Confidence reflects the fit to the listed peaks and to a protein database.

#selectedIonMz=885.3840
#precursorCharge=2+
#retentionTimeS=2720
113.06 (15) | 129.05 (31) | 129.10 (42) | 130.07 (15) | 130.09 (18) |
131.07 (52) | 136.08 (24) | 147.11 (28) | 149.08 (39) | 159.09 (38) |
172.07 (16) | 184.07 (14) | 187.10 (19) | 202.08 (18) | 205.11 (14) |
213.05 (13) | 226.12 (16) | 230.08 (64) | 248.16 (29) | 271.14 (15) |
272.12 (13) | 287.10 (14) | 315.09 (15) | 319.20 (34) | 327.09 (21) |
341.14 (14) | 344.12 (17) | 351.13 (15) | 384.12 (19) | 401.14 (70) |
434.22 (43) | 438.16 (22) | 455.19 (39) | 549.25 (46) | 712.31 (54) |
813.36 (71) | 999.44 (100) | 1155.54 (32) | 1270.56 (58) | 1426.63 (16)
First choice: NDNGVDGVWTYDDATK
ID confidence: 99%
Not ruled out: none in contention
Chemical formula: C75H108N20O30 | Calculated monoisotopic mass: 1768.7540 Da | Mass error: -0.3 ppm | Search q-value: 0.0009 | Taxon: Streptococcus sp. | Termini: one end was not made by the enzyme | Order not shown by the fragments: N1-D2, G7-V8
Matched peaks: 147.11 y1 | 248.16 y2 | 319.20 y3 | 434.22 y4 | 549.25 y5 | 712.31 y6 | 813.36 y7 | 999.44 y8 | 1155.54 y10 | 1270.56 y11 | 230.08 b2 | 344.12 b3 | 401.14 b4 | 129.10 y1-H2O | 130.09 y1-NH3 | 213.05 b2-NH3 | 327.09 b3-NH3 | 384.12 b4-NH3 | 202.08 a2 | 172.07 internal NG | 271.14 internal NGV | 272.12 internal GVD | 287.10 internal DNG | 136.08 imm(Y) | 159.09 imm(W)

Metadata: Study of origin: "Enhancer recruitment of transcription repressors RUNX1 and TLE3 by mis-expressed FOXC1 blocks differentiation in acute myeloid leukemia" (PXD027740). Species: Homo sapiens. Conditions of this sample: clinical group: acute myeloid leukemia; treatment: FOXC1 antibody pull-down; extract: RIME immunoprecipitate. The protease here was trypsin. Spectra were acquired by HCD fragmentation; the instrument was Q Exactive.